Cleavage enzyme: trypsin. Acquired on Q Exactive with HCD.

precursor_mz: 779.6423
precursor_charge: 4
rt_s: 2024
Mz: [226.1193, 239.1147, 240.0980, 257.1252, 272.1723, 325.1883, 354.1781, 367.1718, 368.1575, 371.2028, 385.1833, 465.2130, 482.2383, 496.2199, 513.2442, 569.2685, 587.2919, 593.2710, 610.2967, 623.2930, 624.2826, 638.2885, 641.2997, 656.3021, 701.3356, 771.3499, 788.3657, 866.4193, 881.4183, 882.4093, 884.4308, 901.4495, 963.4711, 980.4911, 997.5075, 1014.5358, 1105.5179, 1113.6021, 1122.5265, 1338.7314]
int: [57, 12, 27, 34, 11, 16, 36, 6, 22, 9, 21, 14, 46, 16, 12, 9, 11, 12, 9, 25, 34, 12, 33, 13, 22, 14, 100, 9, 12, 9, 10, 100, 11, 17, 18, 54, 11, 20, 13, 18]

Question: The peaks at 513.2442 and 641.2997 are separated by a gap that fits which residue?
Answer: gap=128.0555; residue=glutamine (Q); residue mass=128.0586

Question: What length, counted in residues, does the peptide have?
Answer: Its length is 27 residues.

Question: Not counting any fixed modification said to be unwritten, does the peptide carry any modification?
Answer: No reportable modification.

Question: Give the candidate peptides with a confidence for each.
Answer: QQQQQPQQQPQQQSSPQVIISNNNSPR - 99%

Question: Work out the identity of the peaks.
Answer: 226.1193 int. QP, 239.1147 b2-H2O, 240.0980 b2-NH3, 257.1252 b2, 272.1723 y2, 325.1883 int. PQV, 354.1781 int. QQP, 367.1718 b3-H2O, 368.1575 b3-NH3, 385.1833 b3, 482.2383 int. QQQP, 496.2199 b4-NH3, 513.2442 b4, 569.2685 int. PQQQS, 587.2919 y5, 623.2930 b5-H2O, 641.2997 b5, 656.3021 int. PQQQSS, 701.3356 y6, 788.3657 y7, 866.4193 b7, 884.4308 y8-NH3, 901.4495 y8, 997.5075 y18^2, 1014.5358 y9, 1113.6021 y10, 1122.5265 b9

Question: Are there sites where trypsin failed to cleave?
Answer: Zero missed sites.

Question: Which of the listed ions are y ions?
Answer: y2, y5, y6, y7, y8, y9, y10 and y18.

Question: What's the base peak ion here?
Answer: The identity of the m/z 788.3657 peak is y7: the last 7 residues (SNNNSPR), charge 1+.